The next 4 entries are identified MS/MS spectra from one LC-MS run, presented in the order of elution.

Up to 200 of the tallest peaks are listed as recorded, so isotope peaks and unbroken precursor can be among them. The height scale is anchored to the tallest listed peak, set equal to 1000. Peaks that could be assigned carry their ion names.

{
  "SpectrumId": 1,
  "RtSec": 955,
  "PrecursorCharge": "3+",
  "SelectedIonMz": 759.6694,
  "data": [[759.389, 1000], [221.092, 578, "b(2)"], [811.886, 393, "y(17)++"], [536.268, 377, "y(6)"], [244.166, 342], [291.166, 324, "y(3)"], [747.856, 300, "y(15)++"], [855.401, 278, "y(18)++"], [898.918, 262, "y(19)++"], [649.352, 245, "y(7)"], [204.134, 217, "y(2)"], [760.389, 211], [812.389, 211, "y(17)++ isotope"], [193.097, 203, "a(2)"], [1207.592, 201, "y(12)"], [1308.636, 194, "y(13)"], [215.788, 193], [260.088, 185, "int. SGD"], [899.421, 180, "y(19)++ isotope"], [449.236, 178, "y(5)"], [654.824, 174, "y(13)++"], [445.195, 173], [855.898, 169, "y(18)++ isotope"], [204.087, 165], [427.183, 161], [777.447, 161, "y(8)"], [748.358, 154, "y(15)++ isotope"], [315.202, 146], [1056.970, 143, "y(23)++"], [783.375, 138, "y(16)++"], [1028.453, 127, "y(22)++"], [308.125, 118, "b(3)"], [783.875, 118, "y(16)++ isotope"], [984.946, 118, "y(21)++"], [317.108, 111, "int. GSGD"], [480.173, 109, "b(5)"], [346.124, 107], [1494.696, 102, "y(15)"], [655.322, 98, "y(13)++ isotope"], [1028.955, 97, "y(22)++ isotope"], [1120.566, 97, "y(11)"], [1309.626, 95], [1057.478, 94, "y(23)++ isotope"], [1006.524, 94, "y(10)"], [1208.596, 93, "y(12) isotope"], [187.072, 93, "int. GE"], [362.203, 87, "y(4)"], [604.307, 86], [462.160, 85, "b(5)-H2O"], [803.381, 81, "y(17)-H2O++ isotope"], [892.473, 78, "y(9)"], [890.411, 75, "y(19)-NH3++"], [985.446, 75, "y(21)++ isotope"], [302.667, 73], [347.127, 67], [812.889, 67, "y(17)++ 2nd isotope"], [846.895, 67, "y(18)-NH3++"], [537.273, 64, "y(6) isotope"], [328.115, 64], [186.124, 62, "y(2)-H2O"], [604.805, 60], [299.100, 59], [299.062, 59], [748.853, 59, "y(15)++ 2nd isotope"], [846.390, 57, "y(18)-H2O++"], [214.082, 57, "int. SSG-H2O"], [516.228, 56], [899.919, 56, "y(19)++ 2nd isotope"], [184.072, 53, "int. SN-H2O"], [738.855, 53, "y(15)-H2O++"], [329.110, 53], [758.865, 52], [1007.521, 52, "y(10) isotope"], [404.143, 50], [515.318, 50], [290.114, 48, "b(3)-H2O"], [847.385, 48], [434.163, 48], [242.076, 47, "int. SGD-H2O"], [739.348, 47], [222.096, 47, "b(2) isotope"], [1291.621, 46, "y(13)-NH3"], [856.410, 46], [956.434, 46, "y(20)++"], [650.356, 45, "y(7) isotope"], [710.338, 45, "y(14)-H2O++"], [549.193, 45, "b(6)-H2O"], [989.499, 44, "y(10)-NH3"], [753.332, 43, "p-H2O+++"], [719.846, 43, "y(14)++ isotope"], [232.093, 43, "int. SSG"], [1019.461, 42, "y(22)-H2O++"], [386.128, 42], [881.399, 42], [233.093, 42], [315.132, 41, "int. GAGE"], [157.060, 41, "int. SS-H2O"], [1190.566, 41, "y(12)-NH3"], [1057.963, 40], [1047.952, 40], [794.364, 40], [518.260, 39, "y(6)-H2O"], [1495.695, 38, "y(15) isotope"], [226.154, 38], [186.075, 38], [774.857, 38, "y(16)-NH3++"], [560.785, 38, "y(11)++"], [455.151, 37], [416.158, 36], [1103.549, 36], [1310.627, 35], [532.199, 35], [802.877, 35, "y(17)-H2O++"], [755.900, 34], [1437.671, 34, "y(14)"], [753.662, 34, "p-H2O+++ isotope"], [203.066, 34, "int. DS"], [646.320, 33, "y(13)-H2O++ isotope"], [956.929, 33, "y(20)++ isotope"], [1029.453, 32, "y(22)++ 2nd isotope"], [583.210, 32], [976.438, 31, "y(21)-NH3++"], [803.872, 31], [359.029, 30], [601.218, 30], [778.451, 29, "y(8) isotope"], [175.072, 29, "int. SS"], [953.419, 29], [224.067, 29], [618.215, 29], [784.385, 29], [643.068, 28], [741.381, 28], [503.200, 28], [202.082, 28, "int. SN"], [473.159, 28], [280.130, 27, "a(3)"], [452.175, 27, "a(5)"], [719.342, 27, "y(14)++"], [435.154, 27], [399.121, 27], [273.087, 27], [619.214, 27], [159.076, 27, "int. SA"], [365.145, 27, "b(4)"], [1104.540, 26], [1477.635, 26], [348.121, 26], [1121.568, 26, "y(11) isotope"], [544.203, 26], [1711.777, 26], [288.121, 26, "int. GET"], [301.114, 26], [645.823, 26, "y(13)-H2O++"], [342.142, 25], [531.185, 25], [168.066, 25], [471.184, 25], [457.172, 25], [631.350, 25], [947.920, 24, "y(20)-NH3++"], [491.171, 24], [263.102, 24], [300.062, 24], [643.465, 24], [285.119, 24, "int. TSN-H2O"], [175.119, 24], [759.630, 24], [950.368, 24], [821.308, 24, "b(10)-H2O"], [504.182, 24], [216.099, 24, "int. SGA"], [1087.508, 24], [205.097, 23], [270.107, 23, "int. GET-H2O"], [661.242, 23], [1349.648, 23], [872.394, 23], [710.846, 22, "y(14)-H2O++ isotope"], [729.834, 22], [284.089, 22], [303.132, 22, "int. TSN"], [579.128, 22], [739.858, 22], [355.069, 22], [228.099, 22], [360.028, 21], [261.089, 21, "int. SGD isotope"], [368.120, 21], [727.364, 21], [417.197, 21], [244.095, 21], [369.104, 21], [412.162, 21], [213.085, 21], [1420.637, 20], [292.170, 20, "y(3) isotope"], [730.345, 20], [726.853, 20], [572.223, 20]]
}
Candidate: YGSGDSSGAGETSNNDKLSSASGK isolated at M+1 - confident, 99%
Calculated mass: 2274.9836 Da
Residues the ladder does not order: G23-K24

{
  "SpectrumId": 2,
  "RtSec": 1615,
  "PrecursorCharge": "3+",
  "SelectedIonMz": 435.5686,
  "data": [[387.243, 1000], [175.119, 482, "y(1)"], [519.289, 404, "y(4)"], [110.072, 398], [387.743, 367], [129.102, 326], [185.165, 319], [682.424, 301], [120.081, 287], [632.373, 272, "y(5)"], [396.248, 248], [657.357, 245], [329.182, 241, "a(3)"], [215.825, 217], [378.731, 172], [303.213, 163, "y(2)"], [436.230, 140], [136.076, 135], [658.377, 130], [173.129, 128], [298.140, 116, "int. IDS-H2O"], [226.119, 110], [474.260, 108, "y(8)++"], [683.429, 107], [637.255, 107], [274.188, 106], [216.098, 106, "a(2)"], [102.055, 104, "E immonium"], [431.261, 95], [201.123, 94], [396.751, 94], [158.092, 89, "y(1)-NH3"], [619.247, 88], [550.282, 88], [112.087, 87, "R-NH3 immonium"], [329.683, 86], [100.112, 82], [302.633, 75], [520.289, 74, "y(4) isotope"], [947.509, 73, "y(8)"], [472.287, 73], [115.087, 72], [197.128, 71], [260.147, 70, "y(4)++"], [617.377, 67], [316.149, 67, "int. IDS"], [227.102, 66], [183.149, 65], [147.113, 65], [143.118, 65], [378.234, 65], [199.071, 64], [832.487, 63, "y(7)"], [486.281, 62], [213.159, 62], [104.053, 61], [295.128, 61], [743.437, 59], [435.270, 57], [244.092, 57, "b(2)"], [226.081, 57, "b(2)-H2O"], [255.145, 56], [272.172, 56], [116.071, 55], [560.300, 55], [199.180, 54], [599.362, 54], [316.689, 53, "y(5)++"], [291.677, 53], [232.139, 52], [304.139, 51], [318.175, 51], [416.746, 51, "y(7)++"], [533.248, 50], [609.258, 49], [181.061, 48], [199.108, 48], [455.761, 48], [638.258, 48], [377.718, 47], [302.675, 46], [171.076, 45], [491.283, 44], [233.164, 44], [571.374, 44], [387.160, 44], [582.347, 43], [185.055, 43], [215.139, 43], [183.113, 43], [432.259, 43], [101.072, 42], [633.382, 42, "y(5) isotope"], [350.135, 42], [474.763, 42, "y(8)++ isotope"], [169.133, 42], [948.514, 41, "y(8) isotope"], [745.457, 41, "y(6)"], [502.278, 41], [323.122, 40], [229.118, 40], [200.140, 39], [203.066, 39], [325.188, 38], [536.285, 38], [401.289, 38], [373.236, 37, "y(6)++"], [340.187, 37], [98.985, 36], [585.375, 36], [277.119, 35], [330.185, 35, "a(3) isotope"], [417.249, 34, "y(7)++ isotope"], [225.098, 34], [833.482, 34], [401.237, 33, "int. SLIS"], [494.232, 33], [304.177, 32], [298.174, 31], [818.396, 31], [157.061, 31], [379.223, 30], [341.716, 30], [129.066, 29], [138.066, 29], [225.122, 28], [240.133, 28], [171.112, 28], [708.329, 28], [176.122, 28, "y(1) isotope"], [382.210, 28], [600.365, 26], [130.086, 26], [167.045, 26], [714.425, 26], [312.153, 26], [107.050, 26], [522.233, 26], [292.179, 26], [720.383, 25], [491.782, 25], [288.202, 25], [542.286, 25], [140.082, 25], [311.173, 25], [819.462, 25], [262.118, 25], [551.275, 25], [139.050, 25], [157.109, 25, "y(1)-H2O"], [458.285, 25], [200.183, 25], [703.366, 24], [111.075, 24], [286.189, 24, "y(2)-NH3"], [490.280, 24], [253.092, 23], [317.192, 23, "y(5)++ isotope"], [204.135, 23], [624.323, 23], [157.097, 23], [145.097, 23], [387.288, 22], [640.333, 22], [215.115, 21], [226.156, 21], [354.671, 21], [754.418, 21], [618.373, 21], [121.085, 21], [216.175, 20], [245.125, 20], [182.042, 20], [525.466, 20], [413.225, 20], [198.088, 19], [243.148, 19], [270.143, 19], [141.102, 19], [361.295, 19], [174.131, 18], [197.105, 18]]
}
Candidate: NEIDSLISEKR isolated at M+1 - confident, 99%
Calculated mass: 1302.6779 Da
Residues the ladder does not order: N1-E2, S8-E9

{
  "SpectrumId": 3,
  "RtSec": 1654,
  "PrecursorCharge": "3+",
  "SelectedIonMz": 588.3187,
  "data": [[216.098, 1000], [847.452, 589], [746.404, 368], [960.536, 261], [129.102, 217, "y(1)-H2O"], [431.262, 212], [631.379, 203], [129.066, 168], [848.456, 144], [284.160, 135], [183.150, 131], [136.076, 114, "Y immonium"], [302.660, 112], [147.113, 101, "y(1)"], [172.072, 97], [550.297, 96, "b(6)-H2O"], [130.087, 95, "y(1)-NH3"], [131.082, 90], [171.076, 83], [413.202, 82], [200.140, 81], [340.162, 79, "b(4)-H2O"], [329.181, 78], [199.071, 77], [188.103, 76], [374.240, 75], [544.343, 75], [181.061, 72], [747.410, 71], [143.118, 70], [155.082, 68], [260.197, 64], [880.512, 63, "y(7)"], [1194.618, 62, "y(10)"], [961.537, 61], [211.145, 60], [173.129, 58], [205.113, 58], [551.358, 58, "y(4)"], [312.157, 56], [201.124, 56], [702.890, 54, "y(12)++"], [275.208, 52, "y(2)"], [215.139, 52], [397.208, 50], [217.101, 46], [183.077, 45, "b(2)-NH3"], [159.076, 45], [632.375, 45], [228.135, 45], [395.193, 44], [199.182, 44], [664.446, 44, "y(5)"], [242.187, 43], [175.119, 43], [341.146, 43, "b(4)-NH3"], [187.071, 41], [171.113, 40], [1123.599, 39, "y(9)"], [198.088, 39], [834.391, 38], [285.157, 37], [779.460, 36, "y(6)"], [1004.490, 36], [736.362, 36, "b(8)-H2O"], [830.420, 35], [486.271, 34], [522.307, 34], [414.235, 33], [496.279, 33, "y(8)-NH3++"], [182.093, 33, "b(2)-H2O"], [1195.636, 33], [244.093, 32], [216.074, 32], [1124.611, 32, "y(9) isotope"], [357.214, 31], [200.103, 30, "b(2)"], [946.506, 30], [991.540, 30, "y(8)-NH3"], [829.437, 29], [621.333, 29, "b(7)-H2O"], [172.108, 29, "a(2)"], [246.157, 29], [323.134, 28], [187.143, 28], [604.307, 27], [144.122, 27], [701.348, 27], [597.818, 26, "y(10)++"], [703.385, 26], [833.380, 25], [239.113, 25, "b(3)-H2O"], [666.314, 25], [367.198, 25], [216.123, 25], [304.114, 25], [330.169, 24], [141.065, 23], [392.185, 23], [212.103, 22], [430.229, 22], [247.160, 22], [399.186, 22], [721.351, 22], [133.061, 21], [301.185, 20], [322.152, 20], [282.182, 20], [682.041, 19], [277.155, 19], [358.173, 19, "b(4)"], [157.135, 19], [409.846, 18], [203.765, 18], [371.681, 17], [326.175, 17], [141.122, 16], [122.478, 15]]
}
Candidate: QAGTPLADQTDIYLKK isolated at M+1 - confident, 99%
Calculated mass: 1760.9309 Da
Residues the ladder does not order: Q1-A2, G3-T4, P5-L6, D8-Q9, Y13-L14

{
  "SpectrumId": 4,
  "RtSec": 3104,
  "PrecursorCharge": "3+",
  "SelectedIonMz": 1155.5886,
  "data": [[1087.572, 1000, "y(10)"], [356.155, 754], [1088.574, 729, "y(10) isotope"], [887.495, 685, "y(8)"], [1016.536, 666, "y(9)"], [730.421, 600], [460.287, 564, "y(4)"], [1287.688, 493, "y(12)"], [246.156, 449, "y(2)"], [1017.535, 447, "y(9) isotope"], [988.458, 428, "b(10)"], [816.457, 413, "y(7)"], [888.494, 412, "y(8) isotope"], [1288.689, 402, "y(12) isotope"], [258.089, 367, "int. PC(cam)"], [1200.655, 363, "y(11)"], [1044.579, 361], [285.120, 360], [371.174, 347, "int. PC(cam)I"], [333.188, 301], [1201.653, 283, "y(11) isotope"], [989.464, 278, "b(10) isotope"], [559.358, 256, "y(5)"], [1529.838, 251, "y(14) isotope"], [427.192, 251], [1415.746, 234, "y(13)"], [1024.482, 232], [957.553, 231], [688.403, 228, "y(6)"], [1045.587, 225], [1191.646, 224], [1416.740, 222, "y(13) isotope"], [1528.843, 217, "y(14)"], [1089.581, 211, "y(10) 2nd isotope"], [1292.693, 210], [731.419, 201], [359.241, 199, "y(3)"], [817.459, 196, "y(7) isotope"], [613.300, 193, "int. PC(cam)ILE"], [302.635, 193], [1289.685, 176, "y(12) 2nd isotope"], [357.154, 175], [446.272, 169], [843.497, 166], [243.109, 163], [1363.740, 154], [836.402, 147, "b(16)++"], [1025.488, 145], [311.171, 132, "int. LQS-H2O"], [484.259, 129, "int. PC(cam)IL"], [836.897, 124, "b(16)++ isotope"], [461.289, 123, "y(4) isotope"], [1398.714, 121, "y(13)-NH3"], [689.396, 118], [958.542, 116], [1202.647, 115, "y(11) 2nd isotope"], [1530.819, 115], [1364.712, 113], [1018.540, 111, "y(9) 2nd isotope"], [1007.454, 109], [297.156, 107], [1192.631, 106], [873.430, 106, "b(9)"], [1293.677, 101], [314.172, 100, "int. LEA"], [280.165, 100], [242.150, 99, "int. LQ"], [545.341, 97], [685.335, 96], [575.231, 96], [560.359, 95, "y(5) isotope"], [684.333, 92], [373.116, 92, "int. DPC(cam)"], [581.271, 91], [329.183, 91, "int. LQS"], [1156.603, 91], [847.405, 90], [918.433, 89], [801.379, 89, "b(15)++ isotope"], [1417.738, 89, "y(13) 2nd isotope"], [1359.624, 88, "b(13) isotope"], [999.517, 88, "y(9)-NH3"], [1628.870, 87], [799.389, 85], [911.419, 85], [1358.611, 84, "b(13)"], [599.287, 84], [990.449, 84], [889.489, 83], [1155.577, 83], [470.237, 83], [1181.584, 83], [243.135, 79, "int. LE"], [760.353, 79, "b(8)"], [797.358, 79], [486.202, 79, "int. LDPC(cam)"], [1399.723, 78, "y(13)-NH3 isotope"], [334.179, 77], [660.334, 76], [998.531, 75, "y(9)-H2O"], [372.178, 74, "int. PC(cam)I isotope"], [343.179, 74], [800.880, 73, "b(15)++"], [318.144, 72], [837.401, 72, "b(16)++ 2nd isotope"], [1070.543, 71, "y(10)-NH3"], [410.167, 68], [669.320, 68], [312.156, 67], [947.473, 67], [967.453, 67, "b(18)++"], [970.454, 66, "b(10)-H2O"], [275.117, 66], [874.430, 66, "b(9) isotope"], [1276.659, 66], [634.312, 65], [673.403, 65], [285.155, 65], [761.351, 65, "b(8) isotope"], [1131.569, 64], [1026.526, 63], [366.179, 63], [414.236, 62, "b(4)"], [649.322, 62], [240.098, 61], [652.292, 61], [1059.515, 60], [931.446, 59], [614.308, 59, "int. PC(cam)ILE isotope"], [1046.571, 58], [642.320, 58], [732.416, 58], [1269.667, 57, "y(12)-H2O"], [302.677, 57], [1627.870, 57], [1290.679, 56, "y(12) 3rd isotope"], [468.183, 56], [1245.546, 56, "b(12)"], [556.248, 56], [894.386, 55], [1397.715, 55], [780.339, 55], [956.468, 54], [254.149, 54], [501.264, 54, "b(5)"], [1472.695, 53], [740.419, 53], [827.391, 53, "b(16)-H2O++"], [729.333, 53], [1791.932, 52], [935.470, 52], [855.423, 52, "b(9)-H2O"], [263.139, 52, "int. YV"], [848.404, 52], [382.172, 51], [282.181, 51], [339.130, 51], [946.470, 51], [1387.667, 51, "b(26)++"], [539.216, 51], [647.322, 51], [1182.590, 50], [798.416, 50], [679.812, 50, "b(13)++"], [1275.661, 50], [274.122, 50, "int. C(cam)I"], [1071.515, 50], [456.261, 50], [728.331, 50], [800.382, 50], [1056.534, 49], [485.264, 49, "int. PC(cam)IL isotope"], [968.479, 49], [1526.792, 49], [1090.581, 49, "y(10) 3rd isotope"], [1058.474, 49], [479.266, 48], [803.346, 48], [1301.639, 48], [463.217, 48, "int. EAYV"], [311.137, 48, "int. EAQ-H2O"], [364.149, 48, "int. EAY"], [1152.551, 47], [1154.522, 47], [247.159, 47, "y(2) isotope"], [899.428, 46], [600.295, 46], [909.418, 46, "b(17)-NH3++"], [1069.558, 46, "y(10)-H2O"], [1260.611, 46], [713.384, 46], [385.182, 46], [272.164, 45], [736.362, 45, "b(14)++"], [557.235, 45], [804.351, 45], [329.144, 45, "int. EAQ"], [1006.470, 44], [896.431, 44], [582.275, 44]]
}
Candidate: GKVESGSDLDPC(cam)ILEAYVLQSLAEAQEVTIAR isolated at M+3 - confident, 99%
Calculated mass: 3460.7396 Da
Residues the ladder does not order: G1-E4, G6-D8, P11-C12, Y17-V18, A31-R32

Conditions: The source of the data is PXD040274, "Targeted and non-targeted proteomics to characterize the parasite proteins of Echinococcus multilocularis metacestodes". Sample organism: Echinococcus multilocularis. Sample conditions: material: metacestode vesicle tissue; method: nanoLC C18, Q Exactive, data-dependent label-free. The protease here was trypsin. How were the ions fragmented? By HCD.